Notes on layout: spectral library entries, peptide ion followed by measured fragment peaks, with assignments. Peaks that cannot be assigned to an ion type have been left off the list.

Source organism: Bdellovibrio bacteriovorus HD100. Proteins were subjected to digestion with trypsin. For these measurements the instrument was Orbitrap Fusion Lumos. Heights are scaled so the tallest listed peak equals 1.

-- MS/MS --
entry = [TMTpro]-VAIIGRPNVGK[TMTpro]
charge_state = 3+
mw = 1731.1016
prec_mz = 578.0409
| ProductMz | I | Ion |
| :--- | :--- | :--- |
| 305.215 | 0.512 | cleaved tag |
| 376.288 | 0.378 | a1 |
| 404.282 | 0.905 | b1 |
| 409.756 | 0.180 | y5^2+ |
| 451.319 | 0.308 | y1 |
| 457.810 | 0.663 | b6^2+ |
| 475.320 | 0.896 | b2 |
| 508.340 | 0.861 | y2 |
| 588.403 | 1.000 | b3 |
| 607.410 | 0.265 | y3 |
| 629.401 | 0.115 | y9^2+ |
| 664.919 | 0.601 | y10^2+ |
| 818.505 | 0.966 | y5 |
| 897.583 | 0.388 | b6-17 |
| 1014.597 | 0.114 | y7-17 |
| 1031.620 | 0.191 | y7 |
| 1144.706 | 0.168 | y8 |
| 1328.830 | 0.450 | y10 |
Reliability: 0.99

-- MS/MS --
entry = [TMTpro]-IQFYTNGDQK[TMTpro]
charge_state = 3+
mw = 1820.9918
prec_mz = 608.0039
| ProductMz | I | Ion |
| :--- | :--- | :--- |
| 136.075 | 0.483 | immonium Y |
| 281.680 | 0.070 | y2-17^2+ |
| 301.115 | 0.018 | internal-GDQ |
| 305.214 | 0.181 | cleaved tag |
| 390.302 | 0.124 | a1 |
| 418.298 | 0.469 | b1 |
| 451.319 | 0.747 | y1 |
| 518.363 | 0.050 | a2 |
| 546.356 | 1.000 | b2 |
| 562.351 | 0.233 | y2-17 |
| 579.377 | 0.305 | y2 |
| 665.429 | 0.173 | a3 |
| 676.396 | 0.039 | b3-17 |
| 693.424 | 0.845 | b3 |
| 734.397 | 0.024 | y4-17 |
| 751.424 | 0.193 | y4 |
| 828.493 | 0.078 | a4 |
| 848.444 | 0.060 | y5-17 |
| 856.489 | 0.234 | b4 |
| 865.471 | 0.083 | y5 |
| 939.533 | 0.030 | b5-18 |
| 948.503 | 0.025 | y6-18 |
| 949.494 | 0.040 | y6-17 |
| 957.542 | 0.057 | b5 |
| 966.516 | 0.048 | y6 |
| 1243.618 | 0.021 | b8 |
Reliability: 0.99